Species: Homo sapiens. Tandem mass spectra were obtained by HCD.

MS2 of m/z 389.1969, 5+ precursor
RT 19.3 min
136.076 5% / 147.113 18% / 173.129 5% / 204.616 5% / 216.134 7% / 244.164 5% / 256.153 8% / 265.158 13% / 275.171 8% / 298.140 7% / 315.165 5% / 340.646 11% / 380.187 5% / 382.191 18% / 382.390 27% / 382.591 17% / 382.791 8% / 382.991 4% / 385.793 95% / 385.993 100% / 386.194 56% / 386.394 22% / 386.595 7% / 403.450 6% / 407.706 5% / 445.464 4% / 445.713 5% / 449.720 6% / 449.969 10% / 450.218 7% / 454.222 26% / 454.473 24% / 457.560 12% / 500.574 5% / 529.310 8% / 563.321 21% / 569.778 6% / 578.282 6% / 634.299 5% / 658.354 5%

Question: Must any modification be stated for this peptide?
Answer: None.

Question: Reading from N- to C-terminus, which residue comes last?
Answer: Lysine, written K.

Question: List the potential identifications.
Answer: KADKESRPENEEERPK [confident, 99%]

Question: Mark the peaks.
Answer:
m/z 147.113: y1
m/z 244.164: y2
m/z 529.310: y4
m/z 265.158: y4(2+)
m/z 658.354: y5
m/z 457.560: y11(3+)
m/z 500.574: y12(3+)
m/z 315.165: b3
m/z 256.153: y4-H2O(2+)
m/z 298.140: b3-NH3
m/z 569.778: b10-NH3(2+)
m/z 634.299: b11-NH3(2+)
m/z 385.793: parent-NH3(5+)
m/z 385.993: parent-NH3(5+)+i
m/z 386.194: parent-NH3(5+)+2i
m/z 386.394: parent-NH3(5+)+3i

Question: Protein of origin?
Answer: Protein XRP2 (RP2, O75695), residues 10 to 25.

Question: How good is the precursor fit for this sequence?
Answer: The m/z calculates to 389.1983, so the error is -3.6 ppm.

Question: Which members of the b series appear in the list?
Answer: b3.

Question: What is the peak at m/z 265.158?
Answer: Peak m/z 265.158 -> y4(2+): the last 4 residues (ERPK), charge 2+.